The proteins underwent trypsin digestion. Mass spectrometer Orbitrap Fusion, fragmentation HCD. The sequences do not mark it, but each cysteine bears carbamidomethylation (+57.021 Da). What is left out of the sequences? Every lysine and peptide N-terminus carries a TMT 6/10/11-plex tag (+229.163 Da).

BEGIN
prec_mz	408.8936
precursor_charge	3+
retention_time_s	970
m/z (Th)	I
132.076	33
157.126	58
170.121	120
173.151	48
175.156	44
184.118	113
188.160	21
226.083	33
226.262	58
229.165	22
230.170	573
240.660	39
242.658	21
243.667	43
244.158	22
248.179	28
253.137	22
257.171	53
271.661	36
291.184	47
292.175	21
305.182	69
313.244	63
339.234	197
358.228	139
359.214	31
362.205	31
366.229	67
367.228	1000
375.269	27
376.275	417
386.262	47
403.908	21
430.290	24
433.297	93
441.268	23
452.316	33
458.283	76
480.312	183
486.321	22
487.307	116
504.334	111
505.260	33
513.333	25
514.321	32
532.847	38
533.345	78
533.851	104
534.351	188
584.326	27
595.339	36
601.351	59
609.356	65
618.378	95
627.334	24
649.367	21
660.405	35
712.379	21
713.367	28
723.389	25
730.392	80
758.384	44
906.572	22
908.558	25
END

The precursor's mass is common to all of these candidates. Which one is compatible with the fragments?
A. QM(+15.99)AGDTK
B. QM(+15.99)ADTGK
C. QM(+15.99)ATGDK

Answer: B
b and y ions matched in the spectrum: 4 for A, 6 for B and 4 for C.

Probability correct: 99%
Annotated peaks:
- 230.170: intact tag
- 376.275: y1
- 534.351: y3
- 358.228: b1
- 433.297: y2
- 505.260: b2
- 441.268: b2-CH4SO
- 649.367: y4